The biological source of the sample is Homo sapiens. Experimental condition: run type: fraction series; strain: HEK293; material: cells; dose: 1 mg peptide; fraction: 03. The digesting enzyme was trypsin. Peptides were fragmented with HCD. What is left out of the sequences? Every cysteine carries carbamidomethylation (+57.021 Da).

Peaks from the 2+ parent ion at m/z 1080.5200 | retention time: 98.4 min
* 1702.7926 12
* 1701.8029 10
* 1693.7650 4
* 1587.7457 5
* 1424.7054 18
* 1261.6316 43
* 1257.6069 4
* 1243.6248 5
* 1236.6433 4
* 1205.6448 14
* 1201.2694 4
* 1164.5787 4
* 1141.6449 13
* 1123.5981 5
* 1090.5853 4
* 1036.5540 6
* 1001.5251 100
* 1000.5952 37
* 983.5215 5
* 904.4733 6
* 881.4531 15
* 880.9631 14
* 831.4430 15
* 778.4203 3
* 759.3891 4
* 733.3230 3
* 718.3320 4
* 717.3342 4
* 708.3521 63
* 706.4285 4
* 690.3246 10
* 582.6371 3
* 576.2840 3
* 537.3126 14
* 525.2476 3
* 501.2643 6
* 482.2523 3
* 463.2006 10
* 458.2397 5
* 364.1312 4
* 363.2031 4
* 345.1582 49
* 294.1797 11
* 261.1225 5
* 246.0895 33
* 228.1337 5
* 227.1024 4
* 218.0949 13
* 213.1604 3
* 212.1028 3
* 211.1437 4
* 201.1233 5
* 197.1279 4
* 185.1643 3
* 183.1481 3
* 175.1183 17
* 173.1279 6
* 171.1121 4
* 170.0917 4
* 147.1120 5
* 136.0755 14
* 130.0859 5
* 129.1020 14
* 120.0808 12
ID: NMVIGGYYPYPPVPETFSK picked at isotope +1
Match confidence: fairly high, 90%
Calculated monoisotopic mass: 2158.0445 Da | Explained intensity: 66% | Organism: Homo sapiens | Precursor neutral mass: 2159.025 Da (M+1 peak)
Peak assignments: 1001.5251 = y(9), 708.3521 = y(6), 345.1582 = b(3), 1261.6316 = y(11), 246.0895 = b(2), 1424.7054 = y(12), 129.1020 = y(1)-H2O, 136.0755 = Imm-Y, 218.0949 = a(2), 120.0808 = Imm-F, 1702.7926 = y(15) isotope, 294.1797 = internal PPV, 1701.8029 = y(15), 501.2643 = y(9)++, 904.4733 = y(8), 228.1337 = internal IGG, 1587.7457 = y(13), 458.2397 = b(4), 147.1120 = y(1), 983.5215 = y(9)-H2O, 261.1225 = internal YP, 130.0859 = y(1)-NH3, 1243.6248 = y(11)-H2O, 718.3320 = b(7)-H2O isotope, 1164.5787 = y(10), 171.1121 = internal IG, 227.1024 = internal PE, 363.2031 = y(3)-H2O, 717.3342 = b(7)-H2O, 197.1279 = internal PV, 482.2523 = y(4), 185.1643 = internal VI-CO, 213.1604 = internal VI